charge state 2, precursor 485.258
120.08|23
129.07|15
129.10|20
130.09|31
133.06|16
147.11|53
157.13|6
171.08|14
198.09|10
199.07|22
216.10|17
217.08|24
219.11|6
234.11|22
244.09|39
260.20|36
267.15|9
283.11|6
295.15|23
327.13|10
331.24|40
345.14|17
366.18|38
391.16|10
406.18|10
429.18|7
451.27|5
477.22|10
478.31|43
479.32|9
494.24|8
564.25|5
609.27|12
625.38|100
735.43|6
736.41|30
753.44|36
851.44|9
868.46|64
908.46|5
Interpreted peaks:
m/z 147.11: y1+
m/z 260.20: y2+
m/z 331.24: y3+
m/z 478.31: y4+
m/z 625.38: y5+
m/z 753.44: y6+
m/z 868.46: y7+
m/z 217.08: b2+
m/z 345.14: b3+
m/z 129.10: y1-H2O+
m/z 130.09: y1-NH3+
m/z 736.41: y6-NH3+
m/z 851.44: y7-NH3+
m/z 199.07: b2-H2O+
m/z 327.13: b3-H2O+
m/z 216.10: internal N[Deamidated]Q-CO
m/z 219.11: internal FA
m/z 244.09: internal N[Deamidated]Q
m/z 267.15: internal FF-CO
m/z 295.15: internal FF
m/z 366.18: internal FFA
m/z 391.16: internal N[Deamidated]QF
m/z 494.24: internal QFFA
m/z 120.08: immonium F
Candidates, best first:
- TN[Deamidated]QFFAIK (prob. 98%)
Molecular formula: C46H68N10O13; Calculated mass: 968.4967 Da; Explained intensity: 82%; Bonds covered: 7 of 7; Protein: Protein kinase C theta type (PRKCQ, Q04759); Protein positions: 402-409; Protein's organism: Homo sapiens; Residues the ladder does not order: none

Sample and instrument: Species: Homo sapiens. The proteins had been digested by trypsin. Fragmentation: HCD.